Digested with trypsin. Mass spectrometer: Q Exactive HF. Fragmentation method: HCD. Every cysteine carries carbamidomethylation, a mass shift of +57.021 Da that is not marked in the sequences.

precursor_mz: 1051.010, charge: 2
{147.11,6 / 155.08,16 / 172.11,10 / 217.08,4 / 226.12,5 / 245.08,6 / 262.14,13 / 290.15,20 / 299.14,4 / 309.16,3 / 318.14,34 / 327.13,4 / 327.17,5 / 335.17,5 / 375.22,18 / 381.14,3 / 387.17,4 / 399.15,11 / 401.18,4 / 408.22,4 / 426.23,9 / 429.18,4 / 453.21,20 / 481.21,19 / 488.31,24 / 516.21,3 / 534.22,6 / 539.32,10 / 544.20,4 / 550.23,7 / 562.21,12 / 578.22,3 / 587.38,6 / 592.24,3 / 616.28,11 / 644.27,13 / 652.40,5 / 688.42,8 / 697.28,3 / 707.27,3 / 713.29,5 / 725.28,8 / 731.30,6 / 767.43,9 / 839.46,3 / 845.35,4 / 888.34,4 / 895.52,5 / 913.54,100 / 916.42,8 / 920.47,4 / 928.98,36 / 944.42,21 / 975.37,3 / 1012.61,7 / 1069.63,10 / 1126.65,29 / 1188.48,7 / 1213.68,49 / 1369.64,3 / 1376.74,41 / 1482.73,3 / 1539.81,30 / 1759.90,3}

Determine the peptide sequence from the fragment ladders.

Precursor: m/z 1051.010; charge: 2+; neutral mass: 2100.005 Da.

Reading from the C-terminal end, the y series starts at water plus a proton (19.018):
y1 147.11: +128.09 = K
y2 262.14: +115.03 = D
y3 375.22: +113.08 = L/I
y4 488.31: +113.09 = L/I
y5 587.38: +99.07 = V
y6 688.42: +101.04 = T
y8 913.54: +225.12 = a gap that may be P + Q (this step gives no order)
y9 1012.61: +99.07 = V
y10 1069.63: +57.02 = G
y11 1126.65: +57.02 = G
y12 1213.68: +87.03 = S
y13 1376.74: +163.06 = Y
y14 1539.81: +163.07 = Y
y16 1759.90: +220.09 = a gap that may be G + Y (this step gives no order)
From the last y ion to the intact peptide (MH+): 341.11 = a gap, not read here

b ladder as read from the N-terminus, with a proton (1.007) as the base:
b2 245.08: +244.07 = a gap that may be D + E, or M(+15.99) + P (this step gives no order)
b4 399.15: +154.07 = a gap that may be G + P (this step gives no order)
b5 562.21: +163.06 = Y
b6 725.28: +163.07 = Y
b7 888.34: +163.06 = Y
b8 975.37: +87.03 = S
b ion 1188.48: +213.11 = a gap that may be G + R, or N + V (this step gives no order)

b 245.08 plus y 1759.90 differs from the neutral mass plus two protons by 97.04 = P
b 399.15 plus y 1759.90 differs from the neutral mass plus two protons by 57.03 = G

So far the sequence reads [gap 244.07]PGYYYSGGV[gap 225.12]TVLLDK, with masses in place of the unread parts. L = Leu or Ile.

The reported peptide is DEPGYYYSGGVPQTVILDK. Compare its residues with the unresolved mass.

The gap of 244.07 is DE, calculated 244.070.
The gap of 225.12 is PQ, calculated 225.111.
The whole peptide comes to 2100.005 Da, against 2100.005 measured.

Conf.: 99%
Peaks accounted for:
mz,ion
147.11,y_1
155.08,internal-PG
217.08,a_2
226.12,internal-PQ
245.08,b_2
262.14,y_2
299.14,internal-YY-CO
309.16,internal-PQT-H2O
318.14,internal-PGY
327.13,internal-YY
327.17,internal-PQT
375.22,y_3
381.14,b_4-H2O
399.15,b_4
426.23,internal-VPQT
481.21,internal-PGYY
488.31,y_4
534.22,a_5
539.32,internal-PQTVI
544.20,b_5-H2O
562.21,b_5
587.38,y_5
644.27,internal-PGYYY
652.40,internal-PQTVIL
688.42,y_6
697.28,a_6
707.27,b_6-H2O
725.28,b_6
731.30,internal-PGYYYS
888.34,b_7
895.52,y_8-H2O
913.54,y_8
920.47,y_17-NH3^2
928.98,y_17^2
975.37,b_8
1012.61,y_9
1069.63,y_10
1126.65,y_11
1188.48,b_11
1213.68,y_12
1376.74,y_13
1539.81,y_14
1759.90,y_16